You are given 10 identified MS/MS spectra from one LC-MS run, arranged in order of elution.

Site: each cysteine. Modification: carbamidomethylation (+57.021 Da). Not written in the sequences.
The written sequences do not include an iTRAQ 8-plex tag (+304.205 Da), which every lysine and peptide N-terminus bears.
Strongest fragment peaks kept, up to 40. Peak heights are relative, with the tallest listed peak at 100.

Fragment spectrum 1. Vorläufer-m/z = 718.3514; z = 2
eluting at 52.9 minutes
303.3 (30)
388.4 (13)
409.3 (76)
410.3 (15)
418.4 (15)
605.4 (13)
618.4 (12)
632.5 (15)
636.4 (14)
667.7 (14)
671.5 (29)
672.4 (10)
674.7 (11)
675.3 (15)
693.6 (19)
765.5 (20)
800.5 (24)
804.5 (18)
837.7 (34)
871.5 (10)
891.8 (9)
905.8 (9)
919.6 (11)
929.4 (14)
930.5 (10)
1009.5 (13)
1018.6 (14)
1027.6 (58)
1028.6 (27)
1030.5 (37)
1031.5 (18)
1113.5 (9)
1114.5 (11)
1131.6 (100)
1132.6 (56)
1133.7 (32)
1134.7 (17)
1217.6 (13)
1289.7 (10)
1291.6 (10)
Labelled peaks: 409.3 y3; 1027.6 b6; 1030.5 y8; 671.5 y5; 1028.6 b6 isotope; 800.5 y6; 765.5 b4; 1031.5 y8 isotope; 410.3 y3 isotope; 636.4 b3; 929.4 y7; 1009.5 b6-H2O; 618.4 b3-H2O; 1114.5 b7; 672.4 y5 isotope; 930.5 y7 isotope
Peptide candidates:
1. TTEEFDSFR 99%
Calculated mass: 1434.6934 Da

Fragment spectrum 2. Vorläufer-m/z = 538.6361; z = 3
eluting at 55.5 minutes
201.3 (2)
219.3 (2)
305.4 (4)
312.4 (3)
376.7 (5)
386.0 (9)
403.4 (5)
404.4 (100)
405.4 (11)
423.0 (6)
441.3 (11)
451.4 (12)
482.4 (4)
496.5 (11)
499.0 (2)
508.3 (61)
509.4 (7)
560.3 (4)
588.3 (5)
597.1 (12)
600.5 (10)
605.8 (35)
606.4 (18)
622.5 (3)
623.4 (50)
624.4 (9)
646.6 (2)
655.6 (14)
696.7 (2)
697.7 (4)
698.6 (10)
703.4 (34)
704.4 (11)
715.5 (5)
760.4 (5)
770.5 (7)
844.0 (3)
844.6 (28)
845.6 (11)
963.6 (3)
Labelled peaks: 404.4 b1; 623.4 y3; 605.8 y8++; 844.6 b5; 451.4 y1; 597.1 y8-H2O++; 441.3 y5-H2O++; 496.5 b6++; 405.4 b1 isotope; 845.6 b5 isotope; 600.5 b3; 624.4 y3 isotope; 386.0 y4++; 770.5 y4; 423.0 b5++; 715.5 b4; 312.4 y3++; 499.0 y6-H2O++
Peptide candidates:
1. VPVDEFDGK 99%
Calculated mass: 1612.8922 Da

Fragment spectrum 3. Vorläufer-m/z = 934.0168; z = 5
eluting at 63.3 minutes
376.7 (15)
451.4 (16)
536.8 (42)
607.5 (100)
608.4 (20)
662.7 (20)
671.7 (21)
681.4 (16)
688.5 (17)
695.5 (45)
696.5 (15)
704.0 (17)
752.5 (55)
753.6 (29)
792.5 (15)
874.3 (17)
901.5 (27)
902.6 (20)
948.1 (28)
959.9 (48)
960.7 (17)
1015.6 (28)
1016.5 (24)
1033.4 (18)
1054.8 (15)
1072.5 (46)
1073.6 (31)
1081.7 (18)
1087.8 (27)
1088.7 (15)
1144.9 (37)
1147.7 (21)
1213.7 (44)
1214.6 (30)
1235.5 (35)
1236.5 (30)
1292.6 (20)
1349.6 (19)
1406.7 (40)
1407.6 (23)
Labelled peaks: 607.5 y8++; 752.5 y4; 1072.5 b8; 695.5 y3; 1213.7 y8; 536.8 b8++; 1406.7 b12; 1235.5 b9; 1073.6 b8 isotope; 1236.5 b9 isotope; 1214.6 y8 isotope; 753.6 y4 isotope; 948.1 b17++; 1015.6 b7; 901.5 b6; 1407.6 b12 isotope; 1147.7 y17++; 1292.6 b10; 1349.6 b11; 704.0 b12++; 681.4 b4; 451.4 y1; 696.5 y3 isotope; 376.7 y4++; 792.5 y11++
Peptide candidates:
1. GFGDGYNGYGGGPGGNYGSGNYNDFGNYNQQPSNYGPM(+15.99)K 90%
Calculated mass: 4665.0414 Da

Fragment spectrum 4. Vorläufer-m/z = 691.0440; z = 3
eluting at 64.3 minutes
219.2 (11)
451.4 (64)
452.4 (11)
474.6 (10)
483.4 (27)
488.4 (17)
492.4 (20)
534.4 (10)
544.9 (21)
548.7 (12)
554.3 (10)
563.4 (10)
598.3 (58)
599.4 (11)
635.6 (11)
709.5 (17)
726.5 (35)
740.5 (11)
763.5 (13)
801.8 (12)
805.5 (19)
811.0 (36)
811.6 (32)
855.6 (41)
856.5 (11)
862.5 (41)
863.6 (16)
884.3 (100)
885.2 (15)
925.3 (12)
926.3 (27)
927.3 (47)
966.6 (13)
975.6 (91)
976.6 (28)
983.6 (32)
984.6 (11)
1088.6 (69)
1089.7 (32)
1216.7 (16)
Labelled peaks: 975.6 b6; 1088.6 b7; 451.4 y1; 598.3 y2; 855.6 y4; 862.5 b5; 811.0 b11++; 726.5 y3; 983.6 y5; 1089.7 b7 isotope; 976.6 b6 isotope; 544.9 b7++; 492.4 y5++; 805.5 b4; 709.5 y3-NH3; 488.4 b6++; 863.6 b5 isotope; 1216.7 b8; 966.6 y5-NH3; 548.7 y6++; 452.4 y1 isotope; 599.4 y2 isotope; 856.5 y4 isotope; 984.6 y5 isotope; 563.4 b2
Peptide candidates:
1. EELEGLIQEQM(+15.99)K 99%
Calculated mass: 2070.1128 Da

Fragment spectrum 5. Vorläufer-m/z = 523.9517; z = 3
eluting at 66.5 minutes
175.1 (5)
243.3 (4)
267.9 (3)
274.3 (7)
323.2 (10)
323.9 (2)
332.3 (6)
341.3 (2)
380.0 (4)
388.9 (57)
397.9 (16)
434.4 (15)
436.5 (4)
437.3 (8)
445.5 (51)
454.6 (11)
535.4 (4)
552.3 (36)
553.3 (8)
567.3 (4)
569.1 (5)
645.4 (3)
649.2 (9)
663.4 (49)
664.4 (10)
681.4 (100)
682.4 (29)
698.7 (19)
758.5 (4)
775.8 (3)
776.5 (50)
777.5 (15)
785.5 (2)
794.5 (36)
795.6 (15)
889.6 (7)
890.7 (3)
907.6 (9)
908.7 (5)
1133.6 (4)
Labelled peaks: 681.4 y5; 388.9 b4++ or y6-H2O++; 445.5 b5++; 776.5 b4; 663.4 b3; 794.5 y6; 552.3 y4; 682.4 y5 isotope; 698.7 b9++; 397.9 y6++; 777.5 b4 isotope; 434.4 b1; 795.6 y6 isotope; 454.6 y7++; 664.4 b3 isotope; 907.6 y7; 649.2 b8++; 437.3 y3; 553.3 y4 isotope; 889.6 b5; 274.3 y2; 175.1 y1; 569.1 y9++; 908.7 y7 isotope; 567.3 b7++; 436.5 b5-H2O++; 758.5 b4-H2O; 1133.6 b7; 890.7 b5 isotope; 645.4 b3-H2O; 341.3 y5++
Peptide candidates:
1. ETQLLEDYVR 99%
Calculated mass: 1568.8353 Da

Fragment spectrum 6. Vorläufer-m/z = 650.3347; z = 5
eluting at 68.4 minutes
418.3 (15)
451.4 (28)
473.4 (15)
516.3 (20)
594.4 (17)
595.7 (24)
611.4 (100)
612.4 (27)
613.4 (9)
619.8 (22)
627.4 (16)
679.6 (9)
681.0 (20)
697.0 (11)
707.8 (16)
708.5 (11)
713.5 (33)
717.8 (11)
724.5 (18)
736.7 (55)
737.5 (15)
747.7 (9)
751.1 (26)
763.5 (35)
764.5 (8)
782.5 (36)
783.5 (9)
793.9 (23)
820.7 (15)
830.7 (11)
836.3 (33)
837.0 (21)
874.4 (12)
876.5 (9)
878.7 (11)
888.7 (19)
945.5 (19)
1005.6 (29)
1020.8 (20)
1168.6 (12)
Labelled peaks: 611.4 y2; 736.7 b11++; 451.4 y1; 612.4 y2 isotope; 724.5 y3; 594.4 y2-NH3; 707.8 b10++; 820.7 b13++; 1168.6 y19++; 697.0 y9++; 679.6 b9++
Peptide candidates:
1. DIIEHLNM(+15.99)AGGPADTSDPLQQICK 90%
Calculated mass: 3246.6474 Da

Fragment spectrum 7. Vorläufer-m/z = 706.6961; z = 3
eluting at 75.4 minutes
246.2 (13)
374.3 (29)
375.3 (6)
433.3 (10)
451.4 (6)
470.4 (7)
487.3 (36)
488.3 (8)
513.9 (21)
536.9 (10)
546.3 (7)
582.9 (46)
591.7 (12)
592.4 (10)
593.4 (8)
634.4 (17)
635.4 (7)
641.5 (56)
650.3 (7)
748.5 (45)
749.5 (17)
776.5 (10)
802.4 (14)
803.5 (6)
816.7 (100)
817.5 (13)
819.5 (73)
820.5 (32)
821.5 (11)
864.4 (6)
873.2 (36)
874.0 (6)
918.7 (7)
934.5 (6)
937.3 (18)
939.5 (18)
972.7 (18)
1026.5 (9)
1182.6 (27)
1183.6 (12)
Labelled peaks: 816.7 b12++; 819.5 y7; 641.5 b9-H2O++; 748.5 y6; 873.2 b13++; 487.3 y4; 820.5 y7 isotope; 374.3 y3; 1182.6 b8-H2O; 513.9 b6++; 972.7 b15++; 939.5 b5; 937.3 b14++; 634.4 y5; 749.5 y6 isotope; 802.4 y7-NH3; 246.2 y2; 1183.6 b8-H2O isotope; 433.3 b1; 776.5 b4; 1026.5 b6; 488.3 y4 isotope; 635.4 y5 isotope; 650.3 b9++; 918.7 y8; 546.3 b2; 375.3 y3 isotope; 803.5 y7-NH3 isotope
Peptide candidates:
1. QLDDYSSSVANFLQAR 99%
Calculated mass: 2117.0696 Da

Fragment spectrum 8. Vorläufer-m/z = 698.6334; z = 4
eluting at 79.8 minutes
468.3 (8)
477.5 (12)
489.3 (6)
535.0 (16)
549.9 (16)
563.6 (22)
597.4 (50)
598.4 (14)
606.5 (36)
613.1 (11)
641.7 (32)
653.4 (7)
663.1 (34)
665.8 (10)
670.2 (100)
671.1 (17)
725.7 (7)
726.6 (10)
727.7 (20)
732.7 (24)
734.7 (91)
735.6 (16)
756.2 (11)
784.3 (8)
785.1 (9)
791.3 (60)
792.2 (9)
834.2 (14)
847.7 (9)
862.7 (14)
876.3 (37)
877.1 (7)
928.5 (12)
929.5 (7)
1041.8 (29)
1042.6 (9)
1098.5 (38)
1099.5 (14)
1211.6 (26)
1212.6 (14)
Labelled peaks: 670.2 y13++; 734.7 y14++; 791.3 y15++; 597.4 y5 or b2; 1098.5 b7 or y21++; 876.3 y17++; 606.5 b8++; 663.1 b9++; 641.7 y12++; 1041.8 b17++; 1211.6 b8; 732.7 y21+++; 563.6 y10++; 535.0 y9++; 834.2 b13++; 862.7 b14++; 1212.6 b8 isotope; 928.5 b5; 477.5 y8++; 756.2 b11++; 613.1 y11++; 726.6 b3 or y21-H2O+++; 847.7 y16++; 468.3 b1; 784.3 b12++; 725.7 y14-H2O++; 929.5 b5 isotope
Peptide candidates:
1. YEESDLGLLEGGVGDSRLPLVLR 99%
Calculated mass: 2790.5070 Da

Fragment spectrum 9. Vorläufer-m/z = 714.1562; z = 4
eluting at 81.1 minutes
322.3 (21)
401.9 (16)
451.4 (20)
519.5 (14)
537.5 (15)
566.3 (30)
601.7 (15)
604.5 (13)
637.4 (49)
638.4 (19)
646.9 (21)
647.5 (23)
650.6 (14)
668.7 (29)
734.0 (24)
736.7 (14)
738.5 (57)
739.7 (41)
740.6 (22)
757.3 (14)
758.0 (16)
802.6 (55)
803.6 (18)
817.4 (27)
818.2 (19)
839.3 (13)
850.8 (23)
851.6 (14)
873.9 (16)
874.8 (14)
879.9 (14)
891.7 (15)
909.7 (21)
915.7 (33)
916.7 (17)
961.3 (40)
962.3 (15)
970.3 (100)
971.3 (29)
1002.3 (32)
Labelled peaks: 970.3 y14++; 738.5 y6; 802.6 b5; 637.4 y5; 961.3 y14-H2O++; 915.7 b6; 1002.3 b13++; 566.3 y4; 322.3 y2; 638.4 y5 isotope; 803.6 b5 isotope; 916.7 b6 isotope; 851.6 y7
Peptide candidates:
1. GLLDVLPKNSLEDLTAEDFR 90%
Calculated mass: 2852.5745 Da

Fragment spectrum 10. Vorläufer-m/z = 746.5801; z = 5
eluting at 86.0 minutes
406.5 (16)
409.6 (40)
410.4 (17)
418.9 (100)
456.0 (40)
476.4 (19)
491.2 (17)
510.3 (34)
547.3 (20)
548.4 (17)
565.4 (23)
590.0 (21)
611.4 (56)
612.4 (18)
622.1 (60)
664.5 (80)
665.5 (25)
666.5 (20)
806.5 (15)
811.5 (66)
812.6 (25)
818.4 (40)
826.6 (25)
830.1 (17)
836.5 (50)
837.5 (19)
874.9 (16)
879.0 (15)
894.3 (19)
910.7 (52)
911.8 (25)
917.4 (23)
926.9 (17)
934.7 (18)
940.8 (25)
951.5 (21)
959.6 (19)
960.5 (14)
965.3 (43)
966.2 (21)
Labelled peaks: 418.9 y7++; 664.5 b3; 811.5 b4; 611.4 y5; 910.7 b5; 836.5 y7; 510.3 y4; 665.5 b3 isotope; 940.8 y22+++; 911.8 b5 isotope; 812.6 b4 isotope; 565.4 b2; 951.5 y8; 476.4 y8++; 837.5 y7 isotope; 612.4 y5 isotope; 830.1 y19+++
Peptide candidates:
1. FLVFVANFDENDPKTFEGVDPQTTSM(+15.99)R 90%
Calculated mass: 3727.8653 Da

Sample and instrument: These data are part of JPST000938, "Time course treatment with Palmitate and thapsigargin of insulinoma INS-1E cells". Source organism: Rattus rattus. Rat INS-1E insulinoma cells were treated with palmitate or thapsigargin over a time course (0, 4, 16, 24 h) in biological duplicate, each set labelled with iTRAQ 8-plex. The study maps the beta-cell proteome response to lipotoxicity and ER stress. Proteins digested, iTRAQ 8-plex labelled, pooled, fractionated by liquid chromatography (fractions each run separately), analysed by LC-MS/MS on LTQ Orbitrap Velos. Sample conditions: material: INS-1E insulinoma cells; strain: INS-1E. Enzymatic digestion was performed using trypsin. Measured on LTQ Orbitrap Velos (CID). Fragment masses are of low resolution, good to about 0.5 m/z.